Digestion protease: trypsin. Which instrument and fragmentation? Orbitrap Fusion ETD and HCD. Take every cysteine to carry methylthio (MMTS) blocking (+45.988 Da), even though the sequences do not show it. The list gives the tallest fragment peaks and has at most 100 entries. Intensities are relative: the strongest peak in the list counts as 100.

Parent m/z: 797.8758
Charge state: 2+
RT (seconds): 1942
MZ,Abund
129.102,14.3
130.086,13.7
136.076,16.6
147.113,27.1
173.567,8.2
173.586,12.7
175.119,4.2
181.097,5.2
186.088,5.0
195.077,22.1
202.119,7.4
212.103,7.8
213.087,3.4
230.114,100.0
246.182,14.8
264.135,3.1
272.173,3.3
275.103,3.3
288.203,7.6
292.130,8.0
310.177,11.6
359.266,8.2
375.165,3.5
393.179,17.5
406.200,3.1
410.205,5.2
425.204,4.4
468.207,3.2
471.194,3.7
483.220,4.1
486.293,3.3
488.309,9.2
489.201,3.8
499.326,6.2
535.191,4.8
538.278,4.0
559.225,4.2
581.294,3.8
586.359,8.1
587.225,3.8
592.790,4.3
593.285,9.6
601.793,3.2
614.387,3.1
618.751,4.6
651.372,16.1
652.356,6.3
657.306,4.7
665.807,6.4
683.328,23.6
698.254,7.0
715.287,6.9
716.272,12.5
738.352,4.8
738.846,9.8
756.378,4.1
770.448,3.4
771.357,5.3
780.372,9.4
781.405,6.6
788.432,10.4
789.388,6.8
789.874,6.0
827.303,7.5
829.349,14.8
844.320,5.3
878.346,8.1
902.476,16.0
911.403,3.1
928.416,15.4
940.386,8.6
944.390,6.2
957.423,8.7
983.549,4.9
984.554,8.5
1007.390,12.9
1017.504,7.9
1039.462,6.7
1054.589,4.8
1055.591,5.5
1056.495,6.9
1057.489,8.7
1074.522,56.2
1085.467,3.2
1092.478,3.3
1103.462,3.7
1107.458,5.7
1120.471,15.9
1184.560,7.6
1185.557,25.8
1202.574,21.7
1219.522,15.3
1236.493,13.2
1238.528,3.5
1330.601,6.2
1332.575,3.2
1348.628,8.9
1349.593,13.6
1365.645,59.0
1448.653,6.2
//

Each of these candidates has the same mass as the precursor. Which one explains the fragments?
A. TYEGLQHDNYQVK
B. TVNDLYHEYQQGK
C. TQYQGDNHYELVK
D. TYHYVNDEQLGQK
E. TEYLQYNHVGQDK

Candidate C, TQYQGDNHYELVK.

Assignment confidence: secure
Ion assignments: 129.102 (y1-H2O) | 130.086 (y1-NH3) | 136.076 (imm Y) | 147.113 (y1) | 186.088 (internal-QG) | 202.119 (a2) | 212.103 (b2-H2O) | 213.087 (b2-NH3) | 230.114 (b2) | 246.182 (y2) | 264.135 (internal-QY-CO) | 292.130 (internal-QY) | 359.266 (y3) | 375.165 (b3-H2O) | 393.179 (b3) | 406.200 (internal-YEL) | 488.309 (y4) | 592.790 (y10-H2O 2+) | 593.285 (y10-NH3 2+) | 601.793 (y10 2+) | 618.751 (b10 2+) | 651.372 (y5) | 683.328 (y11 2+) | 738.352 (y12-H2O 2+) | 738.846 (y12-NH3 2+) | 788.432 (y6) | 902.476 (y7) | 944.390 (b8) | 1017.504 (y8) | 1057.489 (y9-NH3) | 1074.522 (y9) | 1107.458 (b9) | 1185.557 (y10-NH3) | 1202.574 (y10) | 1236.493 (b10) | 1348.628 (y11-NH3) | 1365.645 (y11) | 1448.653 (b12)